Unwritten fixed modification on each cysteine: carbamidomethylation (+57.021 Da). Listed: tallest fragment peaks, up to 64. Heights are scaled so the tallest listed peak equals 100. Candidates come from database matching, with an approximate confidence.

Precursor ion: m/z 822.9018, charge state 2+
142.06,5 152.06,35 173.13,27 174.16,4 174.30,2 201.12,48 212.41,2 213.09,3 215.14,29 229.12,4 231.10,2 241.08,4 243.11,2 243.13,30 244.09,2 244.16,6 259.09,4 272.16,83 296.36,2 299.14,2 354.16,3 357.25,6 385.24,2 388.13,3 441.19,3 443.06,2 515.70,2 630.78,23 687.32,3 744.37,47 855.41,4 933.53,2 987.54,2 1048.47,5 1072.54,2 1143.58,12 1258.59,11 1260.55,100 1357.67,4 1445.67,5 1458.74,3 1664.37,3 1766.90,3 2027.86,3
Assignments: 1260.55 y12, 272.16 b3, 201.12 b2, 173.13 a2, 630.78 y12²⁺, 244.16 a3, 357.25 a4, 1048.47 y10, 229.12 int(DI), 213.09 int(PD), 687.32 y13²⁺, 385.24 b4
First choice: TVALPDIDDDLDASGK (90%)
Chemical formula: C69H113N17O29
Precursor error: +0.0 ppm
Share of listed intensity explained: 56%
Bond coverage: 4 of 15
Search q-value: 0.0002
Species: Caenorhabditis elegans
Precursor neutral mass: 1643.789 Da
Order taken from the database: T1-V2, P5-D6, I7-K16

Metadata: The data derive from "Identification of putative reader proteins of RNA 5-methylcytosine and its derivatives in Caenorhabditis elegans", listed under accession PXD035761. Organism of origin: Caenorhabditis elegans. The sample: material: whole worm lysate, RNA bait pulldown; time: gravid adult; medium: NGM plates with E. coli HB101. Digestion of the proteins employed trypsin. Data were collected on Q Exactive. Multiply charged fragments may be listed at their singly charged m/z, since the data were charge-deconvoluted.